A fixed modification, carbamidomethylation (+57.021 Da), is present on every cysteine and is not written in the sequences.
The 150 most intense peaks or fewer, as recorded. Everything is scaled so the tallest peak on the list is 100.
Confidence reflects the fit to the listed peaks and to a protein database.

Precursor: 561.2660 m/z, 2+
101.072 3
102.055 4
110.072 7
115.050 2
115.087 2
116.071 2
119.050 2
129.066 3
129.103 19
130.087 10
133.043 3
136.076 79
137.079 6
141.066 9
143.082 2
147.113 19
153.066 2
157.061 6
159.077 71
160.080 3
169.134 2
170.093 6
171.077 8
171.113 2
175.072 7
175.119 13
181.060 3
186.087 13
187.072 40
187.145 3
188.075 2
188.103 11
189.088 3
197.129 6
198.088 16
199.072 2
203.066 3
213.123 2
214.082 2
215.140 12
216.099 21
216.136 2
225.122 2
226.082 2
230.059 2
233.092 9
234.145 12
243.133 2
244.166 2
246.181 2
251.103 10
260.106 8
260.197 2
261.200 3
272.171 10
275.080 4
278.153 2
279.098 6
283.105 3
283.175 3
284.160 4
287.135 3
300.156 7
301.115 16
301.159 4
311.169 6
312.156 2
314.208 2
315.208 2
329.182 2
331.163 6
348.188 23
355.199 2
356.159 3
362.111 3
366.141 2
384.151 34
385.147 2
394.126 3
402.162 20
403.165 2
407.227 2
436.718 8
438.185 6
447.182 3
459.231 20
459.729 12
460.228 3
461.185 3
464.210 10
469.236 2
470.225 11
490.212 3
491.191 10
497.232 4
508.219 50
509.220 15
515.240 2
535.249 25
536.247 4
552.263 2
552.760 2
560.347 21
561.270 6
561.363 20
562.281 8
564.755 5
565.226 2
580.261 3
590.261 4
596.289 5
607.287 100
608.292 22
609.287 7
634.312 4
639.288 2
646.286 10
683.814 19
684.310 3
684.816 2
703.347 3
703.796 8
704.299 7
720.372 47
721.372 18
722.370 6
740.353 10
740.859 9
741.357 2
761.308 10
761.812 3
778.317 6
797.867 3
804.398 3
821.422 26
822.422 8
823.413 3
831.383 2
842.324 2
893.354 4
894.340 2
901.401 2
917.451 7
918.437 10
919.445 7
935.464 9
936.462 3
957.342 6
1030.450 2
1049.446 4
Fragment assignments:
mz,ion
147.113,y1
234.145,y2
348.188,y3
508.219,y4
607.287,y5
720.372,y6
821.422,y7
935.464,y8
187.072,b2
301.115,b3
402.162,b4
129.103,y1-H2O
130.087,y1-NH3
216.136,y2-H2O
331.163,y3-NH3
490.212,y4-H2O
491.191,y4-NH3
590.261,y5-NH3
703.347,y6-NH3
804.398,y7-NH3
917.451,y8-H2O
918.437,y8-NH3
459.231,y8-H2O²⁺
283.105,b3-H2O
384.151,b4-H2O
497.232,b5-H2O
159.077,a2
552.263,precursor-H2O²⁺
561.270,precursor²⁺
186.087,internal AN
187.145,internal TI-CO
188.103,internal NT-CO
197.129,internal TI-H2O
198.088,internal NT-H2O
215.140,internal TI
216.099,internal NT
260.106,internal VC
275.080,internal CN
287.135,internal ANT
311.169,internal NTI-H2O
314.208,internal TIV
329.182,internal NTI
362.111,internal CNS
461.185,internal VCNS
133.043,immonium C(cam)
160.080,a2 iso1
188.075,b2 iso1
403.165,b4 iso1
459.729,y8-H2O²⁺ iso1
460.228,y8-H2O²⁺ iso2
509.220,y4 iso1
552.760,precursor-H2O²⁺ iso1
608.292,y5 iso1
721.372,y6 iso1
722.370,y6 iso2
822.422,y7 iso1
919.445,y8-NH3 iso1
936.462,y8 iso1
Ranked matches:
#1 DANTIVCNSK (confidence 0.99)
Mods: only the fixed ones | Elemental formula: C44H76N14O18S | Calculated monoisotopic mass: 1120.5183 Da | Bond coverage: 8 of 9 | Protein: Galectin-1 (LGALS1, P09382) | Residues: 55-64 | Taxon: Homo sapiens | Residues whose order the peaks leave open: D1-A2

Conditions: Sampled organism(s): Homo sapiens. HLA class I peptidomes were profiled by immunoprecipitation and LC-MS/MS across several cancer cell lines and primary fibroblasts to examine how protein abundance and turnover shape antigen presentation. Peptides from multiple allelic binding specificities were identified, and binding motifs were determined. The sample: material: cells; extract: HLA class I bound peptides (immunoprecipitation); fraction: SCX fraction 1. The data were collected using HCD fragmentation.